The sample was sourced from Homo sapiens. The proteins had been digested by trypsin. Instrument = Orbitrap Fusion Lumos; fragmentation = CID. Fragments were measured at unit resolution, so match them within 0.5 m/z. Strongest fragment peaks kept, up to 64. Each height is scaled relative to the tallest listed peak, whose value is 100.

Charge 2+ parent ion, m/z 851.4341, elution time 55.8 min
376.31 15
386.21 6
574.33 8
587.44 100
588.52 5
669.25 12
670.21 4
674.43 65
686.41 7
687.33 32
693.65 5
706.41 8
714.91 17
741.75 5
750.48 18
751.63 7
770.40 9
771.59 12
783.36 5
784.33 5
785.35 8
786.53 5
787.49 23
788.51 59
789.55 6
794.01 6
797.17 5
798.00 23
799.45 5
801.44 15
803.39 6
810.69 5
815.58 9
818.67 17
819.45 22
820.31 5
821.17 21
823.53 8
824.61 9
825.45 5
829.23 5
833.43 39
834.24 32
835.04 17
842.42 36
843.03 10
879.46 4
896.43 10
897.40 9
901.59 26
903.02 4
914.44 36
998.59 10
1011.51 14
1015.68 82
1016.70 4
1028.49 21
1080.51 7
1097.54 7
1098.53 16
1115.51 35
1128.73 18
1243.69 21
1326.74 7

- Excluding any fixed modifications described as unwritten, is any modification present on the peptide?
  Modified: yes (a TMT 6/10/11-plex tag on K14).

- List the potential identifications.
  {"DSAGQDINLNSPNK[+229.1629]": "99%"}

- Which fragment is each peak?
  - 376.31: y1+ +K[+229.1629]
- 587.44: y3+ +PN
- 674.43: y4+ +S
- 788.51: y5+ +N
- 901.59: y6+ +L
- 1015.68: y7+ +N
- 1128.73: y8+ +I
- 1243.69: y9+ +D
- 686.41: y10++ +Q
- 714.91: y11++ +G
- 750.48: y12++ +A
- 794.01: y13++ +S
- 574.33: b6+
- 687.33: b7+ +I
- 801.44: b8+ +N
- 914.44: b9+ +L
- 1028.49: b10+ +N
- 1115.51: b11+ +S
- 1326.74: b13+ +PN
- 770.40: y5-H2O+
- 998.59: y7-NH3+
- 669.25: b7-H2O+
- 783.36: b8-H2O+
- 784.33: b8-NH3+
- 896.43: b9-H2O+
- 1011.51: b10-NH3+
- 1097.54: b11-H2O+
- 1098.53: b11-NH3+
- 842.42: precursor-H2O++
- 588.52: y3+ isotope
- 789.55: y5+ isotope
- 1016.70: y7+ isotope

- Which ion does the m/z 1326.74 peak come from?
  The ion b13+ accounts for m/z 1326.74: the first 13 residues (DSAGQDINLNSPN), charge 1+.